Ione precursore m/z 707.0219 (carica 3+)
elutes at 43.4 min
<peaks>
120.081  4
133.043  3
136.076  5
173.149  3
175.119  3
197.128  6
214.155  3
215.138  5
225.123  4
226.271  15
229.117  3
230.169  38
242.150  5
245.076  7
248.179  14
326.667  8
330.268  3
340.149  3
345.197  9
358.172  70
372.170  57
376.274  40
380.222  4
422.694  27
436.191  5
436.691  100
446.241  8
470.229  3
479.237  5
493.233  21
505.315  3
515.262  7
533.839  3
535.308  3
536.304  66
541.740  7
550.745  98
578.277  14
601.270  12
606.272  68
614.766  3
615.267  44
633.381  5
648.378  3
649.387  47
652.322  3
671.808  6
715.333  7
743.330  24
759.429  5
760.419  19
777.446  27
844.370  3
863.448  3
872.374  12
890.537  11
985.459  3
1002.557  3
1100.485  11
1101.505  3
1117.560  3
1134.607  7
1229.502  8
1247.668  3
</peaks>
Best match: (+229.16)-DTC(+57.02)HELDELQLC(+57.02)K(+229.16) - secure, 99%
Monoisotopic mass: 2118.0491 Da
Matched intensity: 75%
Backbone bonds with an ion: 12 of 12
Labelled peaks:
<peaks>
120.081  4 <unassigned>
133.043  3 <imm(C(cam))>
136.076  5 <unassigned>
173.149  3 <unassigned>
175.119  3 <unassigned>
197.128  6 <unassigned>
214.155  3 <int. LQ-CO>
215.138  5 <unassigned>
225.123  4 <unassigned>
226.271  15 <unassigned>
229.117  3 <int. LD>
230.169  38 <whole tag>
242.150  5 <int. LQ>
245.076  7 <int. DE>
248.179  14 <unassigned>
326.667  8 <unassigned>
330.268  3 <unassigned>
340.149  3 <unassigned>
345.197  9 <b1>
358.172  70 <unassigned>
372.170  57 <b4²⁺>
376.274  40 <y1>
380.222  4 <unassigned>
422.694  27 <unassigned>
436.191  5 <unassigned>
436.691  100 <b5²⁺>
446.241  8 <b2>
470.229  3 <unassigned>
479.237  5 <unassigned>
493.233  21 <b6²⁺>
505.315  3 <unassigned>
515.262  7 <int. LQLC(+57.02)>
533.839  3 <unassigned>
535.308  3 <unassigned>
536.304  66 <y2>
541.740  7 <b7-H2O²⁺>
550.745  98 <b7²⁺>
578.277  14 <a3>
601.270  12 <unassigned>
606.272  68 <b3>
614.766  3 <unassigned>
615.267  44 <b8²⁺>
633.381  5 <unassigned>
648.378  3 <unassigned>
649.387  47 <y3>
652.322  3 <unassigned>
671.808  6 <b9²⁺>
715.333  7 <a4>
743.330  24 <b4>
759.429  5 <unassigned>
760.419  19 <y4-NH3>
777.446  27 <y4>
844.370  3 <unassigned>
863.448  3 <unassigned>
872.374  12 <b5>
890.537  11 <y5>
985.459  3 <b6>
1002.557  3 <unassigned>
1100.485  11 <b7>
1101.505  3 <unassigned>
1117.560  3 <unassigned>
1134.607  7 <y7>
1229.502  8 <unassigned>
1247.668  3 <unassigned>
</peaks>

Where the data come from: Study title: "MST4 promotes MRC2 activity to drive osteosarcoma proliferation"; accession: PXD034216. Material from Homo sapiens was analysed. Recorded for this sample: strain: SaOS-2; material: osteosarcoma cells; tmt mix: MST4 overexpression and empty vector control, three replicates each. The proteins underwent trypsin digestion. Tandem mass spectra were obtained on Orbitrap Fusion by means of HCD fragmentation.